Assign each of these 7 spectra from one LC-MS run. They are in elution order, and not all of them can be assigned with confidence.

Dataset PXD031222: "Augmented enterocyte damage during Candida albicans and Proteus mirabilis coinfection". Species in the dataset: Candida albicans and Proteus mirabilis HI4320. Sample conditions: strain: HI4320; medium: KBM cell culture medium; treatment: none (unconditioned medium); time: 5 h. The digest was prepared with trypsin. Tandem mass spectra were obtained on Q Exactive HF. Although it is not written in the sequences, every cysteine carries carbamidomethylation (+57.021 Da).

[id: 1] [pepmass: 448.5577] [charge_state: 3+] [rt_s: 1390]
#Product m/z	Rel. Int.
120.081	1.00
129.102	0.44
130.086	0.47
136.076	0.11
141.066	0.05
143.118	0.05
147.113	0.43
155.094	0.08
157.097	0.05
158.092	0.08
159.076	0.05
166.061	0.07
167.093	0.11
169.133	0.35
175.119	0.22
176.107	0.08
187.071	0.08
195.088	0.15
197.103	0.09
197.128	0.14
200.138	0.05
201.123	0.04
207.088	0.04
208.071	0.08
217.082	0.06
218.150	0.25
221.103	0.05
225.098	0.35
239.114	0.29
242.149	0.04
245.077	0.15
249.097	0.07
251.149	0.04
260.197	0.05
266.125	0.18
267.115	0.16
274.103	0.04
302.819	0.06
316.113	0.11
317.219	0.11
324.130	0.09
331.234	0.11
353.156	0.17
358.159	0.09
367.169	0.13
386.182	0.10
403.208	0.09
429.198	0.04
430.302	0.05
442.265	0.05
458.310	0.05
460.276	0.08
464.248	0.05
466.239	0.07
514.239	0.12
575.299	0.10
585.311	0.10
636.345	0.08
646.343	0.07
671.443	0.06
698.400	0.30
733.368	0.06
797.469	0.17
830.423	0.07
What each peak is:
* 120.081 = F immonium
* 129.102 = y1-H2O+
* 130.086 = y1-NH3+
* 147.113 = y1+
* 200.138 = y2-H2O+
* 201.123 = y2-NH3+
* 218.150 = y2+
* 274.103 = SAD internal
* 316.113 = ADE internal
* 331.234 = y3+
* 358.159 = DEL internal
* 367.169 = THQ internal
* 386.182 = b3+
* 429.198 = ADEL internal
* 442.265 = y4-H2O+
* 460.276 = y4+
* 514.239 = b4+
* 575.299 = y5+
* 646.343 = y6+
* 733.368 = y7+
* 830.423 = y8+
Putative IDs: {"FTHQPSADELAK": 0.99}
Likely co-fragmented peptide: SHQLIGIK [z=2] - b2+ 225.098, y2+ 260.197, y3+ 317.219, b3+ 353.156, y4+ 430.302, b4+ 466.239, b6+ 636.345, y6+ 671.443

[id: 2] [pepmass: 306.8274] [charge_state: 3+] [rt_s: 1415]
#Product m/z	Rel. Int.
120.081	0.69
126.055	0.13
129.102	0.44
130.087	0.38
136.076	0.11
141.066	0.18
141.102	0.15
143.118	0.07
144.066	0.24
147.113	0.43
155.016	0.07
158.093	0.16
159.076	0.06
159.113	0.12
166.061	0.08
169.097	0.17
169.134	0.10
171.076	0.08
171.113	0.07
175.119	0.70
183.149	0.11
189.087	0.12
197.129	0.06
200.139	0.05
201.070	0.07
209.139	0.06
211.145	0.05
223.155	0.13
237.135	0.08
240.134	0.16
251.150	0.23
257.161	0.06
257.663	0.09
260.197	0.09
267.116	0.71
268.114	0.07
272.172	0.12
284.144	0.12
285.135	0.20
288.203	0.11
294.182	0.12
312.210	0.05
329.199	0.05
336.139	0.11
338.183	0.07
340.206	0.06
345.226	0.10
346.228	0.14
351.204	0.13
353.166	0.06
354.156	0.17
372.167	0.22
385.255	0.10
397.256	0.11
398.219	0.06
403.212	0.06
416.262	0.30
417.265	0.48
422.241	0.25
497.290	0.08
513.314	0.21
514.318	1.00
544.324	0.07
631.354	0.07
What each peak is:
* 120.081 = F immonium
* 129.102 = y1-H2O+
* 130.087 = y1-NH3+
* 147.113 = y1+
* 159.076 = a2+
* 260.197 = y2+
* 397.256 = y3+
* 544.324 = y4+
* 631.354 = y5+
Putative IDs: {"ADTSFHLK": 0.99}

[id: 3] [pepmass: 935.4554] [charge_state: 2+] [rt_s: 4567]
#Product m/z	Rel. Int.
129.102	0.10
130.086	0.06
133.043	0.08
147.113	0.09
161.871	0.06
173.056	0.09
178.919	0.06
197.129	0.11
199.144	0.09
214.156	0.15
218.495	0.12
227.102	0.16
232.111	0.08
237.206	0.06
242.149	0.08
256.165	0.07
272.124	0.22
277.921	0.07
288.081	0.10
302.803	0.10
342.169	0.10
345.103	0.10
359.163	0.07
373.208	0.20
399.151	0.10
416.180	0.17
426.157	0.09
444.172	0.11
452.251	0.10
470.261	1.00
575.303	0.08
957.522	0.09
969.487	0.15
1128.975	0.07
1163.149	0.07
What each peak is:
* 129.102 = y1-H2O+
* 130.086 = y1-NH3+
* 133.043 = C(cam) immonium
* 147.113 = y1+
* 173.056 = b2+
* 199.144 = VV internal
* 227.102 = PE internal
* 256.165 = GVV internal
* 272.124 = DGV internal
* 288.081 = b3+
* 345.103 = b4+
* 373.208 = y3+
* 416.180 = a5+
* 426.157 = b5-H2O+
* 444.172 = b5+
* 452.251 = y4-H2O+
* 470.261 = y4+
Putative IDs: {"GDDGVVVCVGSGANLPPEK": 0.90}

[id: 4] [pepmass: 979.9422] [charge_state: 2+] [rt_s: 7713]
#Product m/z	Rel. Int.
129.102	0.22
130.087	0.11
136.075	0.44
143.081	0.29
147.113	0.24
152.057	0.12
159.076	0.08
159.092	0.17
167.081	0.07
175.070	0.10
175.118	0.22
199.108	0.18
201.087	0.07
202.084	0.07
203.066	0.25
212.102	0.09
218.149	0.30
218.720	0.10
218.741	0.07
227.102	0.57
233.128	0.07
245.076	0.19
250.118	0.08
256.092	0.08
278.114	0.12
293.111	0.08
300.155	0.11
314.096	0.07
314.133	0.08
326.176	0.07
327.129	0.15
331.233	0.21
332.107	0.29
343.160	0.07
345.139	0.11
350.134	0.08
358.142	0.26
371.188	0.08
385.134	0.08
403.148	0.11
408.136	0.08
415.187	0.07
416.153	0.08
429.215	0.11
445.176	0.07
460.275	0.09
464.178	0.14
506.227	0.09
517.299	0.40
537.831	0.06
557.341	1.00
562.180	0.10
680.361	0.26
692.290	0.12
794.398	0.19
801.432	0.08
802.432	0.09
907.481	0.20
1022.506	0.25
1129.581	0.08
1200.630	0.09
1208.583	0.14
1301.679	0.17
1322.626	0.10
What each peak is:
* 129.102 = y1-H2O+
* 130.087 = y1-NH3+
* 136.075 = Y immonium
* 143.081 = b2+
* 147.113 = y1+
* 159.092 = W immonium
* 212.102 = b3-H2O+
* 218.149 = y2+
* 300.155 = GEI internal
* 314.096 = SDE-H2O internal
* 327.129 = b4-H2O+
* 331.233 = y3+
* 332.107 = SDE internal
* 343.160 = DLN internal
* 345.139 = b4+
* 350.134 = YGE internal
* 371.188 = GEIA internal
* 408.136 = DEY internal
* 416.153 = NWD internal
* 460.275 = y4+
* 464.178 = NYGE internal
* 517.299 = y5+
* 680.361 = y6+
* 794.398 = y7+
* 907.481 = y8+
* 1022.506 = y9+
* 1208.583 = y10+
* 1322.626 = y11+
Putative IDs: {"AASDEYNWDLNYGEIAK": 0.99}

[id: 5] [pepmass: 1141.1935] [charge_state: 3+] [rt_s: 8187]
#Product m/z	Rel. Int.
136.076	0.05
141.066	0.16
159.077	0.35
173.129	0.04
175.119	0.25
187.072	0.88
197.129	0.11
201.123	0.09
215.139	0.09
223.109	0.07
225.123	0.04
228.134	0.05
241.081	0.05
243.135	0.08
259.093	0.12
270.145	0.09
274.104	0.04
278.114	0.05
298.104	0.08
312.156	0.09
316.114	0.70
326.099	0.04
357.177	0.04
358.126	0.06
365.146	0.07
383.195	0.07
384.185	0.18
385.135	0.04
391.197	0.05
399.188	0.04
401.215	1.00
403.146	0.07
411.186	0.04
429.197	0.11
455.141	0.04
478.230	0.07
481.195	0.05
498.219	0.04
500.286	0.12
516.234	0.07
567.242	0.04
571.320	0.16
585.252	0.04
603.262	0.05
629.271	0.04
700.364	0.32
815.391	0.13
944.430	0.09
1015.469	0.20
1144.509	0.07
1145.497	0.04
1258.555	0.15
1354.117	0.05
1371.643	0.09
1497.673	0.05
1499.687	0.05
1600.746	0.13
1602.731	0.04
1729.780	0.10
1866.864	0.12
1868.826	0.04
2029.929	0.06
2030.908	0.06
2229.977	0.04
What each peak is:
* 136.076 = Y immonium
* 159.077 = a2+
* 173.129 = IS-CO internal
* 175.119 = y1+
* 187.072 = b2+
* 197.129 = VP internal
* 201.123 = IS internal
* 215.139 = EI-CO internal
* 225.123 = EI-H2O internal
* 228.134 = NL internal
* 241.081 = EE-H2O internal
* 243.135 = EI internal
* 259.093 = EE internal
* 278.114 = YN internal
* 298.104 = b3-H2O+
* 316.114 = b3+
* 357.177 = LNE internal
* 365.146 = SYN internal
* 384.185 = y3-NH3+
* 391.197 = YNL internal
* 401.215 = y3+
* 411.186 = b4-H2O+
* 429.197 = b4+
* 478.230 = LSYN internal
* 498.219 = b5-H2O+
* 500.286 = y4+
* 516.234 = b5+
* 571.320 = y5+
* 585.252 = b6-H2O+
* 603.262 = b6+
* 700.364 = y6+
* 815.391 = y7+
* 944.430 = y8+
* 1015.469 = y9+
* 1144.509 = y10+
* 1258.555 = y11+
* 1371.643 = y12+
* 1499.687 = y13+
* 1600.746 = y14+
* 1729.780 = y15+
* 1866.864 = y16+
* 2029.929 = y17+
Putative IDs: {"GEEISSLSYNLAQYHETQLNEAEDEAVPER": 0.99}

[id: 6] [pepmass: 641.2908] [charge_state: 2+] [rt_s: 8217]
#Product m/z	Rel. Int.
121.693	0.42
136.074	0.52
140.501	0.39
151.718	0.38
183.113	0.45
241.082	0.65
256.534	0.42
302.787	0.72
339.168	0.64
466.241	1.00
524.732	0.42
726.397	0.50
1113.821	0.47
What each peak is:
* 466.241 = y4+
* 726.397 = y6+
Putative IDs: {"(-17.03)-QGEEEFLGFSR": 0.60}

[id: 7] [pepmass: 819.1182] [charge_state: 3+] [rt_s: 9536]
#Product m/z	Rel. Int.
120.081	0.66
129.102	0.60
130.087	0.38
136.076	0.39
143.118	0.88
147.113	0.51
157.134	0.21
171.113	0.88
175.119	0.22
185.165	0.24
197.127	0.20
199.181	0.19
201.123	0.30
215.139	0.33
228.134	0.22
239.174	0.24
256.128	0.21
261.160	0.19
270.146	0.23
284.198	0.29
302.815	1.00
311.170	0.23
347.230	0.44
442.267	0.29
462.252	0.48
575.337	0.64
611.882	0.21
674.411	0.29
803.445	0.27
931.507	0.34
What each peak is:
* 129.102 = y1-H2O+
* 130.087 = y1-NH3+
* 143.118 = a2+
* 147.113 = y1+
* 171.113 = b2+
* 197.127 = IT-H2O internal
* 201.123 = SI internal
* 215.139 = IT internal
* 228.134 = GLG internal
* 284.198 = b3+
* 347.230 = y3+
* 442.267 = b5+
* 462.252 = y4+
* 575.337 = y5+
* 674.411 = y6+
* 803.445 = y7+
* 931.507 = y8+
Putative IDs: {"AVITGLGIVSSIGNNQQEVLDSLK": 0.90}